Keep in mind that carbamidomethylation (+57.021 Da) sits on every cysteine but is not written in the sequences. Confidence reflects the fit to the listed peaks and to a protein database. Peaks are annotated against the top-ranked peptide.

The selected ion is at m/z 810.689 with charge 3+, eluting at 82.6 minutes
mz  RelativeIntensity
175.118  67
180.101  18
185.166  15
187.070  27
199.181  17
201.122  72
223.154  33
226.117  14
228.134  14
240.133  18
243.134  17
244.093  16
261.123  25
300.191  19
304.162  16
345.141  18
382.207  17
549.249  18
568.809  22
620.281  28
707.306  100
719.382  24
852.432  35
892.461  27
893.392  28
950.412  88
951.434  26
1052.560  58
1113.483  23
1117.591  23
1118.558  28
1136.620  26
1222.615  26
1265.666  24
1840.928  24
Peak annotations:
175.118: y(1) +R
304.162: y(2) +E
549.249: y(4) +NM
620.281: y(5) +A
707.306: y(6) +S
893.392: y(7) +W
950.412: y(8) +G
1113.483: y(9) +Y
Top candidate: LTDAPCCLVTGEYGWSANMER
Confidence: probable, 90%
Theoretical neutral mass: 2429.0450 Da | Bonds covered: 8 of 20 | Order not shown by the fragments: L1-E12, N18-M19

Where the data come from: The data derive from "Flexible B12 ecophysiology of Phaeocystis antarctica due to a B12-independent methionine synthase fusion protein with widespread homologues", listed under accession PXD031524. Source species: Phaeocystis antarctica. Enzyme: trypsin. Spectra from Q Exactive.